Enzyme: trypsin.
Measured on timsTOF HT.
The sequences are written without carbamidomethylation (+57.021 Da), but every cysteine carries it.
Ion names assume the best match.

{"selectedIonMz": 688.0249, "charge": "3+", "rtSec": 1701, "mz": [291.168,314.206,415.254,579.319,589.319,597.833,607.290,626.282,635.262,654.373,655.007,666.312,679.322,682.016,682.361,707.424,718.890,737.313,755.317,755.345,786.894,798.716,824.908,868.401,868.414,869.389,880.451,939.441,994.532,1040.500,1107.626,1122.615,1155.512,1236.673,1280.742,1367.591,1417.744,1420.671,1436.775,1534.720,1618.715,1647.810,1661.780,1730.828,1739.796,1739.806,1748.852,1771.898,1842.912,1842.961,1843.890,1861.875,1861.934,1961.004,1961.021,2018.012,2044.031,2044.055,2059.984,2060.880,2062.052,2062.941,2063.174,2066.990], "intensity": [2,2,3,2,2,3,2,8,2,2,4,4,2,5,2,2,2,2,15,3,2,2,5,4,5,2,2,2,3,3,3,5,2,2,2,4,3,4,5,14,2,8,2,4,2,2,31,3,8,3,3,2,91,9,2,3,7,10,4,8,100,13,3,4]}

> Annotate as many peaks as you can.
ion	m/z
p	2062.052
y17	1861.934
y16	1748.852
y7	755.317
y14	1534.720
y18	1961.004
y15	1647.810
y6	626.282
b13	1436.775
p-18^3	682.016
y16-18	1730.828
y13	1420.671
y8	868.401
b11^2	597.833
y17-18	1843.890
b16	1771.898
b4	415.254
y10	1040.500
y11	1155.512
b3	314.206
y3	291.168
b13^2	718.890
y7-18	737.313
b11-17^2	589.319
y9	939.441
b12^2	654.373

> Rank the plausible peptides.
TVITINHKDTAIEGYDGSK - confident, 99%

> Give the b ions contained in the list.
b3, b4, b11, b12, b13 and b16.

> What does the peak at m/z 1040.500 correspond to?
That's y10 at m/z 1040.500, in other words the last 10 residues (TAIEGYDGSK), charge 1+.

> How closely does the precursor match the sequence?
Referenced to the computed m/z of 688.0199, the error is +7.3 ppm.